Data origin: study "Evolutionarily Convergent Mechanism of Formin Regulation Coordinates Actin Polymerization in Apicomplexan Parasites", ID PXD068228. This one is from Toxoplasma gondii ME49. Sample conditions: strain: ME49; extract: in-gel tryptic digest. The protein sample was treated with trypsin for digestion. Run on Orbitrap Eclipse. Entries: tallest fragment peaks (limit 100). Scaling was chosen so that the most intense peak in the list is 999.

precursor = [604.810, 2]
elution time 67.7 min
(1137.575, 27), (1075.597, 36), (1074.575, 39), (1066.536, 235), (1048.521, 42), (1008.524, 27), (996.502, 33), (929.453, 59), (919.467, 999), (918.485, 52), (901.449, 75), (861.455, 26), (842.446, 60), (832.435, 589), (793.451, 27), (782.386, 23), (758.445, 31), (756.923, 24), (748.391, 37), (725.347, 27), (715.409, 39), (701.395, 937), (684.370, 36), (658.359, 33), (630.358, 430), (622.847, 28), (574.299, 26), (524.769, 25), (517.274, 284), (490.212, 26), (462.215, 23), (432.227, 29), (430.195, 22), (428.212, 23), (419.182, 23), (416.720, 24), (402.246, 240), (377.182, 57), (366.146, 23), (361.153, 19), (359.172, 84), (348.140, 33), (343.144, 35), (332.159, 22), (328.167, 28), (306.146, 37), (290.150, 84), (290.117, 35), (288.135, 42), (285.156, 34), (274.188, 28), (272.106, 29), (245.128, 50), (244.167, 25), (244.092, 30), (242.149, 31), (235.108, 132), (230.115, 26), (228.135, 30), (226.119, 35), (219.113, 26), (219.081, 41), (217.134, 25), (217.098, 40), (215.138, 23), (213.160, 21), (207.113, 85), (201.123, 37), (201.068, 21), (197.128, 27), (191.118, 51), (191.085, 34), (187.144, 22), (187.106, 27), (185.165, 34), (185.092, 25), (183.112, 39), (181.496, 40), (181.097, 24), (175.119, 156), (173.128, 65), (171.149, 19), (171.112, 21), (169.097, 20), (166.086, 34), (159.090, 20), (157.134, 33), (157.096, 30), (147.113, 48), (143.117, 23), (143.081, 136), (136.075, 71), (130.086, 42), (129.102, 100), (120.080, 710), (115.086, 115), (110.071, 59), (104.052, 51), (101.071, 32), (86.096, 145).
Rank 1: AAFSMALDQVR [high]
Modified residues: none
Share of listed intensity explained: 76%
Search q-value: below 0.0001
Protein match: Na+/H+ exchanger NHE1 (TGME49_259200, S8F167)
Protein positions: 954-964
Stretches of unproven order: none
Fragment matches: 86.096: imm(L/I), 101.071: imm(Q), 104.052: imm(M), 115.086: a2, 120.080: imm(F), 143.081: b2, 175.119: y1, 191.085: internal SM-CO, 191.118: internal AF-CO, 201.068: internal SM-H2O, 207.113: internal FS-CO, 217.098: internal FS-H2O, 219.081: internal SM, 219.113: internal AF, 228.135: internal QV, 235.108: internal FS, 244.092: internal DQ, 272.106: internal SMA-H2O, 274.188: y2, 288.135: internal AFS-H2O, 290.117: internal SMA, 290.150: b3, 306.146: internal AFS, 348.140: internal FSM-H2O, 359.172: b4-H2O, 366.146: internal FSM, 377.182: b4, 402.246: y3, 416.720: y7++, 428.212: internal ALDQ, 490.212: b5-H2O, 517.274: y4, 524.769: y9-H2O++, 630.358: y5, 684.370: y6-NH3, 701.395: y6, 832.435: y7, 901.449: y8-H2O, 919.467: y8, 1048.521: y9-H2O, 1066.536: y9, 1137.575: y10